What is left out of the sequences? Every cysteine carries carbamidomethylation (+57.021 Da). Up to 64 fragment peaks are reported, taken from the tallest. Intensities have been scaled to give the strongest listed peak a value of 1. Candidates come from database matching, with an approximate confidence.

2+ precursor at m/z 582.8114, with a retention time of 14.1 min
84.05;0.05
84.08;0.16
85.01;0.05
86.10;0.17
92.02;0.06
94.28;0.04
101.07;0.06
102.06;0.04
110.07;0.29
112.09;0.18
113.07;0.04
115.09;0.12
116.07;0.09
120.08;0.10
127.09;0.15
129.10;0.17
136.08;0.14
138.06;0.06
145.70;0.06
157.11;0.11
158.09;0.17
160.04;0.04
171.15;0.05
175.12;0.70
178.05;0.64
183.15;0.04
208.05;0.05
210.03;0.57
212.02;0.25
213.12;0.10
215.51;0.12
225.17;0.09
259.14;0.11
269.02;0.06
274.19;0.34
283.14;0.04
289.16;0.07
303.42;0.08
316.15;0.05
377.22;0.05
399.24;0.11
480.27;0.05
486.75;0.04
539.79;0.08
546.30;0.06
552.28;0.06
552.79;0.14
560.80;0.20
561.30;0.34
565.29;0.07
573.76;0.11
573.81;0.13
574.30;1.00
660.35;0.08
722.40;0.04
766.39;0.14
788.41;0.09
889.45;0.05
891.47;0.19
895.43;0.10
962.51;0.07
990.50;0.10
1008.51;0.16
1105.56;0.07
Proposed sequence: RLEFNQTTR
P(correct): 0.99
Modified residues: none | Calculated mass: 1163.6047 Da | Precursor error: +3.0 ppm | Share of listed intensity explained: 42% | Cleavages seen: 8 of 8 | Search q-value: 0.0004 | From protein: DEAD-box ATP-dependent RNA helicase RhpA (deaD, A0A0S4KNF9) | Residues whose order the peaks leave open: none
Fragment assignments: 84.05 [imm E-H2O], 86.10 [imm L/I], 101.07 [imm Q], 102.06 [imm E], 112.09 [imm R-NH3], 120.08 [imm F], 157.11 [y_1-H2O], 158.09 [y_1-NH3], 175.12 [y_1], 259.14 [y_2-NH3], 377.22 [y_3], 399.24 [b_3], 486.75 [b_8-H2O^2], 546.30 [b_4], 573.81 [precursor-H2O^2], 574.30 [precursor-NH3^2], 660.35 [b_5], 766.39 [y_6], 788.41 [b_6], 889.45 [b_7], 895.43 [y_7], 962.51 [a_8], 990.50 [b_8], 1008.51 [y_8]

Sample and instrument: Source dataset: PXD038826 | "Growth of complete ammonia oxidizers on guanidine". Species: Candidatus Nitrospira inopinata. The proteins underwent trypsin digestion. Instrument used: Q Exactive HF. Fragmentation used: HCD.